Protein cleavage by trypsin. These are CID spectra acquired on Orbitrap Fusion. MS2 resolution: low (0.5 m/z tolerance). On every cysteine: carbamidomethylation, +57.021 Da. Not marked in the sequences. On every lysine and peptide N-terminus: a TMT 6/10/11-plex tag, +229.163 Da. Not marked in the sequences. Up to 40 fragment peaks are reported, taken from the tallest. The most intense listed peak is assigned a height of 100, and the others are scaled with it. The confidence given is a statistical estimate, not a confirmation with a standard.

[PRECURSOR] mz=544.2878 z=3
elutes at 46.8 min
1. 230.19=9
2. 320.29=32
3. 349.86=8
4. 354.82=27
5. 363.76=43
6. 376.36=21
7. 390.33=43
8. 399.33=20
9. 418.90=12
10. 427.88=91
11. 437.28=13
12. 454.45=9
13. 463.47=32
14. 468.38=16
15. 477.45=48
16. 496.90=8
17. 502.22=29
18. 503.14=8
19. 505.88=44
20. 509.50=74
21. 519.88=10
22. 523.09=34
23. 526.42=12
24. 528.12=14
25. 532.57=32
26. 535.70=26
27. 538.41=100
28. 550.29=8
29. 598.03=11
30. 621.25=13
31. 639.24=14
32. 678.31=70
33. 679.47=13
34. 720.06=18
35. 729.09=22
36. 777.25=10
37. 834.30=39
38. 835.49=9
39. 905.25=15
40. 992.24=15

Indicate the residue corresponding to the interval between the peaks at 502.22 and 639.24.
The two peaks differ by 137.02; this matches histidine (H), residue mass 137.06.

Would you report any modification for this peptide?
No, none to report.

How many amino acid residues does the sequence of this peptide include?
Peptide length = 14 residues.

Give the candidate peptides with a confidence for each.
NSAHSAGVGAIFDR
Match confidence: 99%

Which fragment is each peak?
y4+ 550.29
y5+ +A 621.25
y6+ +G 678.31
y7+ +V 777.25
y8+ +G 834.30
y9+ +A 905.25
b3+ +NSA 502.22
b4+ +H 639.24
b4++ 320.29
b5++ +S 363.76
b6++ +A 399.33
b7++ +G 427.88
b8++ +V 477.45
b9++ +G 505.88
b11++ +AI 598.03
b13++ +FD 729.09
b8-H2O++ 468.38
y10++ or b9-H2O++ 496.90
prec-H2O+++ 538.41
b3+ 13C 503.14
y6+ 13C 679.47
y8+ 13C 835.49

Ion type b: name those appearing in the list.
b3, b4, b5, b6, b7, b8, b9, b11 and b13.